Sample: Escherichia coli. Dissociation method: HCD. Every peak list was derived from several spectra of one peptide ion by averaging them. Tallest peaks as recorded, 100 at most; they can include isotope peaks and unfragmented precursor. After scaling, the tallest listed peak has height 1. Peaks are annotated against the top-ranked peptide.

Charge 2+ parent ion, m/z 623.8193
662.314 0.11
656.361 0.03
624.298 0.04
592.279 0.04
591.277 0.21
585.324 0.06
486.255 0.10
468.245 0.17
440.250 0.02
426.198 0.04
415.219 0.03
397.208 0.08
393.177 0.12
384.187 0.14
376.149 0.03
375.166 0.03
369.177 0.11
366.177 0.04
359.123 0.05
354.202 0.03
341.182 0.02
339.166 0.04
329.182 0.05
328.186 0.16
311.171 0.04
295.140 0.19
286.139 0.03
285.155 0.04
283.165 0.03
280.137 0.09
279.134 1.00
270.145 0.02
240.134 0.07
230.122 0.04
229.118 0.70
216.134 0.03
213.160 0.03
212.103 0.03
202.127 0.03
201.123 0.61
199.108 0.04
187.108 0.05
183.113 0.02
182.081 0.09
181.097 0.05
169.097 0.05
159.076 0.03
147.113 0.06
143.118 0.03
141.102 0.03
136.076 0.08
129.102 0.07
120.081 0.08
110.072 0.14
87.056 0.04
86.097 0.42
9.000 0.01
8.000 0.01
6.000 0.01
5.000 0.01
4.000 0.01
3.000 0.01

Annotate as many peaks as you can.
y2	279.134
b2	229.118
a2	201.123
L/I immonium	86.097
y5	591.277
b5-H2O	468.245
b3	328.186
int(APTN)	384.187
y3	393.177
y6	662.314
b5	486.255
y2+i	280.137
y1	182.081
b4-H2O	397.208
Y immonium	136.076
b6	585.324
int(VS)	187.108
int(PT-H2O)	181.097
int(AP)	169.097
int(SAVA)	329.182
y5+i	592.279
b2+i	230.122
int(PT)	199.108
N immonium	87.056
b4	415.219
y3-NH3	376.149
int(AP-CO)	141.102
b7	656.361
int(SA)	159.076
a2+i	202.127
y3-H2O	375.166
int(LV)	213.160
int(NP)	212.103
int(APT)	270.145

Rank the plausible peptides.
  DLVSAVAPTNPY 0.99